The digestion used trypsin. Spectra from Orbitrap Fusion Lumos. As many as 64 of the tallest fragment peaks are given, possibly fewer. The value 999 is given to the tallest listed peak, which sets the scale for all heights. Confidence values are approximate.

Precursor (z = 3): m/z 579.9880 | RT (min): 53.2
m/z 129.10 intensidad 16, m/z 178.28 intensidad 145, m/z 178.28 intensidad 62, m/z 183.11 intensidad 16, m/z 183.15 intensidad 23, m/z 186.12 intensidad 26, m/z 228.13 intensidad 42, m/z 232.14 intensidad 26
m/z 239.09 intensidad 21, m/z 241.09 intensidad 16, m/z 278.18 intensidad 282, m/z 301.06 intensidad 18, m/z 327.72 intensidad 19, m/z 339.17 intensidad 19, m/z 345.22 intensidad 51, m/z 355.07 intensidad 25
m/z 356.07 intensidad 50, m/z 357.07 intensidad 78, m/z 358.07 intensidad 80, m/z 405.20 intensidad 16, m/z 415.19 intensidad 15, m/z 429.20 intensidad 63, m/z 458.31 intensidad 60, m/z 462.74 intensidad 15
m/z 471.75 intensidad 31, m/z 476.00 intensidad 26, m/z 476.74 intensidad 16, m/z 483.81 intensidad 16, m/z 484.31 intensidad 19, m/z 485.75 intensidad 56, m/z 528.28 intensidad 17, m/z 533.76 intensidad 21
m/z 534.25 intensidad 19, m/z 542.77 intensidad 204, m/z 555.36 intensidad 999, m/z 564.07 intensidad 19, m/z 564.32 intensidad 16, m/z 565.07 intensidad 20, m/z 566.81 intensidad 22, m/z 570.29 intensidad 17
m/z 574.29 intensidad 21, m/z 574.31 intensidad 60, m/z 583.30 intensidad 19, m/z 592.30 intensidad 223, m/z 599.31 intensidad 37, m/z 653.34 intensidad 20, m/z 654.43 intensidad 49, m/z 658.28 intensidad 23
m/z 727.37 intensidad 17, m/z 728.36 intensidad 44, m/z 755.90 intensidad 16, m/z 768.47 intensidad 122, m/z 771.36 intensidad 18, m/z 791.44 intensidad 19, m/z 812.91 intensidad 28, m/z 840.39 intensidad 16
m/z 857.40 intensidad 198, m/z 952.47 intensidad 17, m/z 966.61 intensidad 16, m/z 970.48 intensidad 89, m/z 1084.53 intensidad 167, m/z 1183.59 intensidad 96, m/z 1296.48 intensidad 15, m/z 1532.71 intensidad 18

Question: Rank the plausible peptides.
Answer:
1. GGGDKLAEELNVPLLGR (0.99)

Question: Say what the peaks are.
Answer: 228.13: LN internal | 232.14: y(2) | 278.18: y(5)^2 | 327.72: y(6)^2 | 345.22: y(3) | 415.19: b(5) | 429.20: b(9)^2 | 458.31: y(4) | 476.74: b(10)-H2O^2 | 485.75: b(10)^2 | 528.28: b(6) | 533.76: b(11)-H2O^2 | 534.25: b(11)-NH3^2 | 542.77: b(11)^2 | 555.36: y(5) | 574.31: p-NH3^3 | 583.30: b(12)-H2O^2 | 592.30: b(12)^2 | 599.31: b(7) | 654.43: y(6) | 728.36: b(8) | 768.47: y(7) | 857.40: b(9) | 952.47: b(10)-H2O | 970.48: b(10) | 1084.53: b(11) | 1183.59: b(12)

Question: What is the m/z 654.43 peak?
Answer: The ion y(6) gives the peak at m/z 654.43; it corresponds to the last 6 residues (VPLLGR), charge 1+.

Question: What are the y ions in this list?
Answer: y2, y3, y4, y5, y6 and y7.

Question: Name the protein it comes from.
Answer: Iron-sulfur cluster carrier protein (salA, P50863), residues 293 to 309.

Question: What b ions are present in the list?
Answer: b5, b6, b7, b8, b9, b10, b11 and b12.